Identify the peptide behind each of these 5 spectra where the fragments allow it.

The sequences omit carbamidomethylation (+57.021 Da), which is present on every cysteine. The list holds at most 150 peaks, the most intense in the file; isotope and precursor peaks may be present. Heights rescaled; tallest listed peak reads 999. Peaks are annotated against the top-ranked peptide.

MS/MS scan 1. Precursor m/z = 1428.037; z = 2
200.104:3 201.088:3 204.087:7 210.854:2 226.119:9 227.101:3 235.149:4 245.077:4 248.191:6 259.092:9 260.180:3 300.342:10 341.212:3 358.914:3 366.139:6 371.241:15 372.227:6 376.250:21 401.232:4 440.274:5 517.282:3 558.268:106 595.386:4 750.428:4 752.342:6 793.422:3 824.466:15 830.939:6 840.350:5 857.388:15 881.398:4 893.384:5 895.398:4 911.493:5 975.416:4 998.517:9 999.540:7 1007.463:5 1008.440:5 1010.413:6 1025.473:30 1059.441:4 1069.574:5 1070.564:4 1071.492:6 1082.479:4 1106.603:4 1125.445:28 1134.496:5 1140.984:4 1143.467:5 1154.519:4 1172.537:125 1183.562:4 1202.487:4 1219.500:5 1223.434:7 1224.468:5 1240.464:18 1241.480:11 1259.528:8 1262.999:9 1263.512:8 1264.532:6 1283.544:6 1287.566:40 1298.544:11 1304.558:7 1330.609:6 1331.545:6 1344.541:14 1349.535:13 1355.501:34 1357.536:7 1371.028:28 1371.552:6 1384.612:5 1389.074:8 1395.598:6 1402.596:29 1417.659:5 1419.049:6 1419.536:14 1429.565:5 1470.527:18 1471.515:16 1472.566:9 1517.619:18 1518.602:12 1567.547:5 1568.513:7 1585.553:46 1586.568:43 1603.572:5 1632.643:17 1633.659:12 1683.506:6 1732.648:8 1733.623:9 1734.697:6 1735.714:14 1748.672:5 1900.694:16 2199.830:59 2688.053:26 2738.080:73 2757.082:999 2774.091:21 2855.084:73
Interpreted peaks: 558.268 = y4, 752.342 = b6-98, 840.350 = y7-17, 857.388 = y7, 1007.463 = y9-18, 1008.440 = y9-17, 1010.413 = b8-98, 1025.473 = y9, 1125.445 = b9-98, 1154.519 = y10-18, 1172.537 = y10, 1219.500 = y20^2, 1223.434 = b9, 1240.464 = b10-98, 1262.999 = y21^2, 1263.512 = y21^2 M+1, 1287.566 = y11, 1344.541 = y22^2, 1355.501 = b11-98, 1402.596 = y12, 1419.049 = precursor-18^2, 1419.536 = precursor-17^2, 1470.527 = b12-98, 1517.619 = y13, 1568.513 = b12, 1585.553 = b13-98, 1586.568 = b13-98 M+1, 1632.643 = y14, 1633.659 = y14 M+1, 1732.648 = b14-98, 1900.694 = b16-98, 2199.830 = b19-98, 2688.053 = y22, 2855.084 = precursor
Leading candidate: S(ph)YSRFEEEDDDDDFPAPSDGYYR
Confidence: fairly high, 85%
Next best: SYS(ph)RFEEEDDDDDFPAPSDGYYR, very low, 5%
Modifications: phosphorylation on S1
Molecular formula: C120H160N29O51P
Source protein: Synaptic vesicle glycoprotein 2A (SV2A, Q7L0J3)
Organism: Homo sapiens

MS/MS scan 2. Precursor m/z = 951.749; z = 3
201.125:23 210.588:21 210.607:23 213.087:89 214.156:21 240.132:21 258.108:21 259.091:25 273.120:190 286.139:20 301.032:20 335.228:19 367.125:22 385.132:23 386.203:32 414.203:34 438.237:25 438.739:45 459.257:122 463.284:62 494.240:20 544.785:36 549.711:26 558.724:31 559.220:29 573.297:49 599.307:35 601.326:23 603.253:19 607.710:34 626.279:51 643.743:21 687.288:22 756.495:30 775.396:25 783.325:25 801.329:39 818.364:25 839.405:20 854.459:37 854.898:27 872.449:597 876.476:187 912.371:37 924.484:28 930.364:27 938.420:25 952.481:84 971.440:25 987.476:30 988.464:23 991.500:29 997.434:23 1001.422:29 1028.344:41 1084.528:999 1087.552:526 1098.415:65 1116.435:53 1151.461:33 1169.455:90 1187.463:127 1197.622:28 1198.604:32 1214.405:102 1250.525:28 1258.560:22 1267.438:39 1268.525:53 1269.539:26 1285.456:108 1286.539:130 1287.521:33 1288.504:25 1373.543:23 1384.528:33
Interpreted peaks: 201.125 = int(LS), 213.087 = int(PD), 258.108 = int(ADA), 259.091 = b2, 273.120 = int(SGQ), 286.139 = int(DAV), 385.132 = b4-98, 386.203 = int(SGQL), 459.257 = y5, 494.240 = y10^2, 573.297 = y6, 599.307 = y12^2, 626.279 = int(PDPTTN), 775.396 = y8, 801.329 = b8-98, 872.449 = y9, 930.364 = b9-98, 987.476 = y10, 1001.422 = b10-98, 1028.344 = b9, 1084.528 = y11, 1116.435 = b11-98, 1187.463 = b12-98, 1197.622 = y12, 1214.405 = b11, 1267.438 = b12-18, 1285.456 = b12, 1286.539 = b13-98, 1384.528 = b13
Leading candidate: EEGS(ph)LSDTEADAVSGQLPDPTTNPSAGK
Confidence: low, 45%
Next best: EEGSLS(ph)DTEADAVSGQLPDPTTNPSAGK, very low, 35%; EEGSLSDT(ph)EADAVSGQLPDPTTNPSAGK, very low, 15%
Source protein: Leucine-rich repeat-containing protein 47 (LRRC47, Q8N1G4)
Organism: Homo sapiens

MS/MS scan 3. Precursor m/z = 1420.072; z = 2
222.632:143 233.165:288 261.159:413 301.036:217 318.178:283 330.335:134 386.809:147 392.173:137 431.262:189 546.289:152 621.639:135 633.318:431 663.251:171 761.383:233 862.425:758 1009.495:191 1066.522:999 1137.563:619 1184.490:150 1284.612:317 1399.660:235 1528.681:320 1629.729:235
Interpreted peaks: 233.165 = a2, 261.159 = b2, 318.178 = y3, 431.262 = y4, 546.289 = y5, 633.318 = y6, 761.383 = y7, 862.425 = y8, 1009.495 = y9, 1066.522 = y10, 1137.563 = y11, 1284.612 = y12, 1399.660 = y13, 1528.681 = y14, 1629.729 = y15
Leading candidate: IFIEDT(ph)DS(ph)ETEDFAGFTQSDLNGK
Confidence: fairly high, 90%
Next best: IFIEDTDS(ph)ET(ph)EDFAGFTQSDLNGK, very low, 5%
Modifications: phosphorylation on T6 and phosphorylation on S8
Molecular formula: C116H173N27O52P2
Source protein: Cell division cycle-associated 7-like protein (CDCA7L, Q96GN5)
Organism: Homo sapiens

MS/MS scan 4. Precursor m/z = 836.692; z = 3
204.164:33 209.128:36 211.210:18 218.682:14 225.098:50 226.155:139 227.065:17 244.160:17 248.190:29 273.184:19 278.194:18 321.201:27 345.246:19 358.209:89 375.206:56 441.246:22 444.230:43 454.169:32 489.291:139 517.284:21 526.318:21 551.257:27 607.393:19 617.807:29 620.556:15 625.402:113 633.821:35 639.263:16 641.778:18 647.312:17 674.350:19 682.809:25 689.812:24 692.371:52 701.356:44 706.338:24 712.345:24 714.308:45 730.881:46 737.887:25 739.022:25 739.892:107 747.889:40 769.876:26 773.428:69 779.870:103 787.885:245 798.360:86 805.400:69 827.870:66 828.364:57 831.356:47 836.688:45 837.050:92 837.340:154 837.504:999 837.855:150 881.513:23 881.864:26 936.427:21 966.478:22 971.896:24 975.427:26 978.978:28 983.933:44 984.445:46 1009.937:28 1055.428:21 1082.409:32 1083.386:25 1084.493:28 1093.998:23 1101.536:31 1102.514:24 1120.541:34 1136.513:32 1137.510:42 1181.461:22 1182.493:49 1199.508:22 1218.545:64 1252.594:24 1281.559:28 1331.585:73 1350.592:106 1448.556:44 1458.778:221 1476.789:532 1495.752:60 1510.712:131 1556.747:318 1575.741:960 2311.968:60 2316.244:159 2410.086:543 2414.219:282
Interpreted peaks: 225.098 = b2, 375.206 = y3, 444.230 = y4-98, 454.169 = b4, 551.257 = y10-98^2, 701.356 = y6-98, 798.360 = y14-17^2, 836.688 = precursor^3, 975.427 = b18-17^2, 978.978 = y18-98^2, 983.933 = b18^2, 1082.409 = b10, 1084.493 = y9, 1101.536 = y10-98, 1181.461 = b11, 1182.493 = y10-17, 1199.508 = y10
Leading candidate: HSDNPSEEGEVKDDGLEKS(ph)PMK
Confidence: fairly high, 90%
Modifications: phosphorylation on S19
Molecular formula: C99H159N28O44PS
Source protein: Chromodomain-helicase-DNA-binding protein 2 (CHD2, O14647)
Organism: Homo sapiens

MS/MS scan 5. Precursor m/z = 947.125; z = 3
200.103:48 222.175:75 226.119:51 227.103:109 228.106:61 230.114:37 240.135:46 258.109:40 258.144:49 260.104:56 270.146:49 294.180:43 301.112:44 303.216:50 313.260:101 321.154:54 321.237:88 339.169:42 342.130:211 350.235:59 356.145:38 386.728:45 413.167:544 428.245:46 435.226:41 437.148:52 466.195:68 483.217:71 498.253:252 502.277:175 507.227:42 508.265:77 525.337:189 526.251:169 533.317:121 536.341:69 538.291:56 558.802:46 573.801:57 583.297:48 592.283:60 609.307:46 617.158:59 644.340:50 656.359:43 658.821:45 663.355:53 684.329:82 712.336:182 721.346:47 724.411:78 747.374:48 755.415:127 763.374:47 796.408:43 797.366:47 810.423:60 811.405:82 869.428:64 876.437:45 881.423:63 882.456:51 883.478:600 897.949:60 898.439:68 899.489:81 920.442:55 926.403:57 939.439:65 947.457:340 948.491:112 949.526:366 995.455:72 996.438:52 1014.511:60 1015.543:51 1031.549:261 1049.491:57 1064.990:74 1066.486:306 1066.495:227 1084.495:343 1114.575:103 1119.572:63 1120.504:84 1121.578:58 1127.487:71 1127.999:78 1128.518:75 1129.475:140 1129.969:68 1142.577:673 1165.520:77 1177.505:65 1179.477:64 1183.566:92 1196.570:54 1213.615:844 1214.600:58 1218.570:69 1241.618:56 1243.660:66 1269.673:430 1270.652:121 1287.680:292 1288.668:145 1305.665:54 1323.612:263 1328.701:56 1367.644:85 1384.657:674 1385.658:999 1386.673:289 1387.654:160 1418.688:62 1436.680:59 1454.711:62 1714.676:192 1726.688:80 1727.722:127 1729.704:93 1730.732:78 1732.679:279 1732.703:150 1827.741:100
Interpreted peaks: -
Leading candidate: unidentified

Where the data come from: Material from Homo sapiens was analysed. The study asks why CD22BBz CAR T-cells respond poorly to antigen-low leukemia, using SILAC phosphoproteomics. CD22BBz CAR Jurkat cells were co-incubated for 15 minutes with NALM6 cells expressing wild-type or low CD22. Heavy and light CAR-Jurkat cells were mixed per replicate, with label-flip in two of four replicates. Proteolysis: trypsin. Data acquired on Q Exactive HF-X. Processing: isotope clusters collapsed and converted to charge 1; other peaks left as measured.